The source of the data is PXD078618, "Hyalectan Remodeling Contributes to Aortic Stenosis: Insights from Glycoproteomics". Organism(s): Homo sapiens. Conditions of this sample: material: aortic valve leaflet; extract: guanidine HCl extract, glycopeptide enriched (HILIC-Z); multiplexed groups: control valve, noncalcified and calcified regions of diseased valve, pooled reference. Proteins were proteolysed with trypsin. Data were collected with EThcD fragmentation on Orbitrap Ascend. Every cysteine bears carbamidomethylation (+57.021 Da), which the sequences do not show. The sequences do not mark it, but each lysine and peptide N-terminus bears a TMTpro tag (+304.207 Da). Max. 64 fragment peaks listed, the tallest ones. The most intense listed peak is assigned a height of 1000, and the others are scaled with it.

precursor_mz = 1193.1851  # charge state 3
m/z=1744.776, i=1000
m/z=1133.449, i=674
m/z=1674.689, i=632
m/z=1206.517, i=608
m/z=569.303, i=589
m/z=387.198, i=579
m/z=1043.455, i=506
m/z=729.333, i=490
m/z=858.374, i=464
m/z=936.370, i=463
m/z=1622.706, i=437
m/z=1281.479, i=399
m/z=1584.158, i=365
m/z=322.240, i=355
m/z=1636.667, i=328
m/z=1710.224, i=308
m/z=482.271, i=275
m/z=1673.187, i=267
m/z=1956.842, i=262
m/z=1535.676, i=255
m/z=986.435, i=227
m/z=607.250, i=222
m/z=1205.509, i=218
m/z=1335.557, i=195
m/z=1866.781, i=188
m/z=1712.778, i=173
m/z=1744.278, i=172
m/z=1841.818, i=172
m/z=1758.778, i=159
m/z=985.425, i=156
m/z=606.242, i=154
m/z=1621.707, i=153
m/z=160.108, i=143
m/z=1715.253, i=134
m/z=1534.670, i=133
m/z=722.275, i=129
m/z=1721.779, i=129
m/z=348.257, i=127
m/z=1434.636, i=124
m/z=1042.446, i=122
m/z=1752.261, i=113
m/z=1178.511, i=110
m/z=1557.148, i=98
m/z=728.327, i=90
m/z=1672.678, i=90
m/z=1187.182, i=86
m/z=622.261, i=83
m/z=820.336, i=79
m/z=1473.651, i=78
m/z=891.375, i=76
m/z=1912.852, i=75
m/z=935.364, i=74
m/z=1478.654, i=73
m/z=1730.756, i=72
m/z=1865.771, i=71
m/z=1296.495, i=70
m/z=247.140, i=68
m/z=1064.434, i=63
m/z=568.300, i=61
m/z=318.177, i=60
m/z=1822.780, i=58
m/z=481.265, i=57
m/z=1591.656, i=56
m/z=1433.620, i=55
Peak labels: 622.261 = y(5), 1296.495 = y(11), 1433.620 = y(22)(2+), 1557.148 = y(24)(2+), 606.242 = z(5), 820.336 = z(7), 935.364 = z(8), 1712.778 = z(12), 1841.818 = z(13), 1956.842 = z(14), 1478.654 = b(20)(2+), 482.271 = c(1), 569.303 = c(2), 729.333 = c(3), 858.374 = c(4), 986.435 = c(5), 1043.455 = c(6), 1206.517 = c(7), 1335.557 = c(8), 1434.636 = c(9), 1535.676 = c(10), 1622.706 = c(11), 1866.781 = c(13), 247.140 = z(2)+H, 318.177 = z(3)+H, 607.250 = z(5)+H, 722.275 = z(6)+H, 936.370 = z(8)+H, 1064.434 = z(9)+H, 1281.479 = z(11)+H, 728.327 = c(3)-H, 985.425 = c(5)-H, 1042.446 = c(6)-H, 1205.509 = c(7)-H, 1534.670 = c(10)-H, 1621.707 = c(11)-H, 1865.771 = c(13)-H, 1187.182 = prec-H2O(3+)
Assignment: CSCEQGYEVTSDEKGCQDVDECASR 0.99
PTMs: only the fixed ones
Formula: C129[13C]14H227N37[15N]4O57S4
Calculated mass: 3576.5358 Da
Precursor error: -0.7 ppm
Share of listed intensity explained: 57%
Cleavages seen: 17 of 24
Taxon: Homo sapiens
Observed mass: 3576.533 Da